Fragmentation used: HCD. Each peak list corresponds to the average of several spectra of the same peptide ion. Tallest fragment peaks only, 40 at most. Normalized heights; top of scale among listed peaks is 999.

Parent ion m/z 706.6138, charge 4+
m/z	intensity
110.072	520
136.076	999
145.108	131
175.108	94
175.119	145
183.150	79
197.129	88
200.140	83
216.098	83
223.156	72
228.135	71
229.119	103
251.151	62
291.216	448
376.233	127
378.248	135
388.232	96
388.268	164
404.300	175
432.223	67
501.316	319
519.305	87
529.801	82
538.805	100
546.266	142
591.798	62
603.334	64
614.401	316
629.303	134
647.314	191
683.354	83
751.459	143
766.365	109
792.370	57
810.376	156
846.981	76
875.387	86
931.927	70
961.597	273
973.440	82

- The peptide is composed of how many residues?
  A total of 22 residues.

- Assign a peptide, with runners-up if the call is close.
  (+144.10)-SEANTYYYNFHTNIPLHILVNR
P(correct): 99%

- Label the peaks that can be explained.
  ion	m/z
immonium H	110.07
immonium Y	136.08
cleaved tag	145.11
y1	175.12
internal NI-28	200.14
internal NT	216.10
internal LH-28	223.16
internal NI	228.14
internal LH	251.15
y6^2+	376.23
y3	388.23
b3	432.22
y4	501.32
b4	546.27
y5	614.40
b5-18	629.30
b5	647.31
y6	751.46
b6-18	792.37
b6	810.38
b13^2+	875.39
b14^2+	931.93
y8	961.60
b7	973.44